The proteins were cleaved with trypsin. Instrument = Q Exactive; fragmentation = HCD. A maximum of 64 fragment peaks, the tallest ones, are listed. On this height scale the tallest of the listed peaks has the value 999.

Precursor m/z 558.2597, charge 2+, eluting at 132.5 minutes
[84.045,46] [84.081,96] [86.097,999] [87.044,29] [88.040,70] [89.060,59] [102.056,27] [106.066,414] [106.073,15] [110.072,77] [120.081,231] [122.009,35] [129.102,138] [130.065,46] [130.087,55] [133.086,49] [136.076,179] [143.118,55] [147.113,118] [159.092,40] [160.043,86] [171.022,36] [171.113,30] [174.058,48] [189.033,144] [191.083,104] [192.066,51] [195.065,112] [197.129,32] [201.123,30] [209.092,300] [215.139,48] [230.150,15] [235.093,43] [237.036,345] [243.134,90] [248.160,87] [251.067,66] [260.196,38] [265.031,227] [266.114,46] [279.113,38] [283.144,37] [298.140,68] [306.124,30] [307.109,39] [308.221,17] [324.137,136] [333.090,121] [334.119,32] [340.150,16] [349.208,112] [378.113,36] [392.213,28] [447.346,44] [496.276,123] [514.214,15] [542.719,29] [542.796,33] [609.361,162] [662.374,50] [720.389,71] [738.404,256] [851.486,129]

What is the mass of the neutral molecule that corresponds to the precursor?
1114.505 Da = 2 × (m/z − 1.00728).

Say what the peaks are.
147.113	y1
248.160	y2
349.208	y3
496.276	y4
609.361	y5
738.404	y6
851.486	y7
265.031	b2
378.113	b3
129.102	y1-H2O
130.087	y1-NH3
230.150	y2-H2O
720.389	y6-H2O
88.040	a1
237.036	a2
215.139	int(IE-CO)
243.134	int(IE)
84.045	E-H2O immonium
84.081	K-NH3 immonium
86.097	L/I immonium
102.056	E immonium
120.081	F immonium

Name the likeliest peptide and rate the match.
DC(+45.99)IELFTTK (99%)

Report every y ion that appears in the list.
y1, y2, y3, y4, y5, y6 and y7.